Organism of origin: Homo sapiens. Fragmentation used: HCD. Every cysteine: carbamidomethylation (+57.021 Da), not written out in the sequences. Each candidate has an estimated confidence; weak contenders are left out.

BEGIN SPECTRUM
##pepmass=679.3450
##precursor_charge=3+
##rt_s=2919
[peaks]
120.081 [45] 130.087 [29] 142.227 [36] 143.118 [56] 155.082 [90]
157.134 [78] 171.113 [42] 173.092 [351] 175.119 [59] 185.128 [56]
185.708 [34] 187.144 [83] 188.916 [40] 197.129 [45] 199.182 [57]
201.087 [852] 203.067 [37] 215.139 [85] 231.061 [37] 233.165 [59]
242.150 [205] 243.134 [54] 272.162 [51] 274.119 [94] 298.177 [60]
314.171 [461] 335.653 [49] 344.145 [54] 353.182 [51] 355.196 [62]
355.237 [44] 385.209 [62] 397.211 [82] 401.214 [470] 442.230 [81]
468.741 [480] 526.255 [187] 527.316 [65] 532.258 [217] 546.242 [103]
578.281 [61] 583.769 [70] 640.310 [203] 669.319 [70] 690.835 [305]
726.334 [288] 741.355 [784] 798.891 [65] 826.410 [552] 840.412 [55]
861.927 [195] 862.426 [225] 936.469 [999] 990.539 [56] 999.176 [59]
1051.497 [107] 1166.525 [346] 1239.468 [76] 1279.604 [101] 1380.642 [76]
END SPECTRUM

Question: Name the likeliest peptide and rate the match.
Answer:
- AELAGITTLDDPLGHMPER [99%]

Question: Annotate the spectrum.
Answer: [(936.469, "y8"), (201.087, "b2"), (741.355, "y13²⁺"), (826.410, "y15²⁺"), (468.741, "y8²⁺"), (401.214, "y3"), (314.171, "b3"), (173.092, "a2"), (1166.525, "y10"), (690.835, "y12²⁺"), (726.334, "y6"), (862.426, "y16²⁺ iso1"), (532.258, "y4"), (242.150, "internal LAG"), (640.310, "y11²⁺"), (861.927, "y16²⁺"), (526.255, "y9²⁺"), (1051.497, "y9"), (1279.604, "y11"), (215.139, "internal IT"), (187.144, "internal IT-CO"), (442.230, "b5"), (157.134, "internal LA-CO"), (1380.642, "y12"), (669.319, "y5"), (583.769, "y10²⁺"), (385.209, "b4"), (175.119, "y1"), (185.128, "internal LA"), (143.118, "internal GI-CO"), (344.145, "internal LDD"), (243.134, "internal EL"), (272.162, "internal GIT"), (197.129, "internal IT-H2O"), (355.237, "internal LAGI"), (171.113, "internal GI"), (231.061, "internal DD"), (203.067, "internal DD-CO")]